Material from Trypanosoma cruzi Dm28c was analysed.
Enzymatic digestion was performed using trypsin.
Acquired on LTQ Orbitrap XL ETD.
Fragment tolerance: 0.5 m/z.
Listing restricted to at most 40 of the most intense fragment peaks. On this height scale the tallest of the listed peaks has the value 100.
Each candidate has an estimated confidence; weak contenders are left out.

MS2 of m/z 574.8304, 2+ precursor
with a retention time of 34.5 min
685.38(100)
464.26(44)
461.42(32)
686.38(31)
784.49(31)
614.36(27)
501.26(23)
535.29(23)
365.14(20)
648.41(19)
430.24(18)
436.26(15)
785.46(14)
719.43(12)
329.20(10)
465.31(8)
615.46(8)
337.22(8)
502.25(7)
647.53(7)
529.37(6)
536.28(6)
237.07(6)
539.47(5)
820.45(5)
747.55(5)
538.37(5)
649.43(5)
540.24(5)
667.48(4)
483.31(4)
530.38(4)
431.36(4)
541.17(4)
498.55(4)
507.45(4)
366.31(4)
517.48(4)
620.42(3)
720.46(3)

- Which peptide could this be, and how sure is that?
  AGVHVAIATPGR
Confidence: very high

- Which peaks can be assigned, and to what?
  y3 at 329.20; a4 at 337.22; b4 at 365.14; b4 M+1 at 366.31; y4 at 430.24; y4 M+1 at 431.36; a5 at 436.26; y9^2 at 461.42; b5 at 464.26; b5 M+1 at 465.31; y5-18 at 483.31; y5 at 501.26; y5 M+1 at 502.25; b6 at 535.29; b6 M+1 at 536.28; y11^2 at 539.47; y6 at 614.36; y6 M+1 at 615.46; a7 at 620.42; b7 at 648.41; b7 M+1 at 649.43; y7-18 at 667.48; y7 at 685.38; y7 M+1 at 686.38; b8 at 719.43; b8 M+1 at 720.46; y8 at 784.49; y8 M+1 at 785.46; b9 at 820.45

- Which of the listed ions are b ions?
  b4, b5, b6, b7, b8 and b9.

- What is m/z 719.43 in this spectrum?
  The ion at m/z 719.43 is b8, corresponding to the first 8 residues (AGVHVAIA), charge 1+.

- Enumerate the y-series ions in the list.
  y3, y4, y5, y6, y7, y8, y9 and y11.